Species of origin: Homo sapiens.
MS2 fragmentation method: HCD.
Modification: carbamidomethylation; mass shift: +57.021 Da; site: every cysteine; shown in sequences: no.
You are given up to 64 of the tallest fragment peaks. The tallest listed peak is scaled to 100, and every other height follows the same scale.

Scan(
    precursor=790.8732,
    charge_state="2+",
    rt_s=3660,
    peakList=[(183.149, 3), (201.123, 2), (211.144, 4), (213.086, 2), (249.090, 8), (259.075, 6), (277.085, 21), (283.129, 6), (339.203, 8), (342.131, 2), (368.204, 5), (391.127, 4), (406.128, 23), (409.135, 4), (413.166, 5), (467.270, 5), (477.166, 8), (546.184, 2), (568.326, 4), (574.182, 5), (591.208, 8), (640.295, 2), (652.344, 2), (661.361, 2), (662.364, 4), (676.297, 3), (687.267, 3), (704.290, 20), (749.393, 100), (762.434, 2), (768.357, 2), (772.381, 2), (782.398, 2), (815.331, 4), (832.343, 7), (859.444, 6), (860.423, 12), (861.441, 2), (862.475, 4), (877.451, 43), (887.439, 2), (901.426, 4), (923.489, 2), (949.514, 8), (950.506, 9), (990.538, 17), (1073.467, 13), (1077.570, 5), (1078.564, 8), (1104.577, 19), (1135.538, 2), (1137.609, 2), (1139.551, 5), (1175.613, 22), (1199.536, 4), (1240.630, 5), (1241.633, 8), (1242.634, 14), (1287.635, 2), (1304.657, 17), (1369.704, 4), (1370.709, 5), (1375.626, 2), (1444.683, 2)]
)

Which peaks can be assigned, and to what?
- 283.129: y2 +TY
- 652.344: y5 +NRV
- 749.393: y6 +P
- 877.451: y7 +Q
- 990.538: y8 +I
- 1104.577: y9 +N
- 1175.613: y10 +A
- 1304.657: y11 +E
- 277.085: b2 +M(+15.99)E
- 406.128: b3 +E
- 477.166: b4 +A
- 591.208: b5 +N
- 704.290: b6 +I
- 832.343: b7 +Q
- 1199.536: b10 +PNR
- 859.444: y7-H2O
- 860.423: y7-NH3
- 1287.635: y11-NH3
- 213.086: b2-CH4SO
- 259.075: b2-H2O
- 342.131: b3-CH4SO
- 413.166: b4-CH4SO
- 574.182: b5-NH3
- 640.295: b6-CH4SO
- 687.267: b6-NH3
- 768.357: b7-CH4SO
- 815.331: b7-NH3
- 249.090: a2
- 676.297: a6
- 201.123: VT internal
- 339.203: IQP internal
- 368.204: PNR internal
- 467.270: PNRV internal

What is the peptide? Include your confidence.
M(+15.99)EEANIQPNRVTY - confident, 99%

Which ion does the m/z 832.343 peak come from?
Ion: b7. m/z: 832.343. Corresponds to the first 7 residues (MEEANIQ), charge 1+.

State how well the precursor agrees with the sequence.
Computed m/z 790.8723, giving +1.1 ppm error.

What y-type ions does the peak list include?
y2, y5, y6, y7, y8, y9, y10 and y11.